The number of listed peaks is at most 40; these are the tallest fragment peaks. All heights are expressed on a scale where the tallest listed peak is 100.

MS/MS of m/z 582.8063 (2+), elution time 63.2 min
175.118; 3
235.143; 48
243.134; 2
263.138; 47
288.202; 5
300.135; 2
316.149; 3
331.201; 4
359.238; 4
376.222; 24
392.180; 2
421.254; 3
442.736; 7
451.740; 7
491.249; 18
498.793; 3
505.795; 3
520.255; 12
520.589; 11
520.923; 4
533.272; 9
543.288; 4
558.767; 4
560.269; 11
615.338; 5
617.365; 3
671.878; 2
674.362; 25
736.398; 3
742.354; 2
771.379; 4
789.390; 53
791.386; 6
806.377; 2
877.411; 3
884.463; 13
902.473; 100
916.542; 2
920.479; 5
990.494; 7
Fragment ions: 175.118 y1, 235.143 a2, 263.138 b2, 288.202 y2, 300.135 int PMA, 316.149 int LDS, 359.238 y3, 376.222 b3, 392.180 int YLD, 442.736 y8-H2O^2+, 451.740 y8^2+, 491.249 b4, 533.272 y9^2+, 560.269 b5-H2O, 674.362 y6, 771.379 y7-H2O, 789.390 y7, 806.377 b7, 877.411 b8, 884.463 y8-H2O, 902.473 y8, 990.494 b9
Proposed sequence: VYLDSPMAIR [secure]
Chemical formula: C52H85N13O15S
Monoisotopic mass: 1163.6009 Da
Precursor error: -2.4 ppm
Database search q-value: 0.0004
Stretches of unproven order: S5-M7

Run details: Digestion was done with trypsin. The instrument in this experiment was LTQ Orbitrap Velos; ions were fragmented by CID.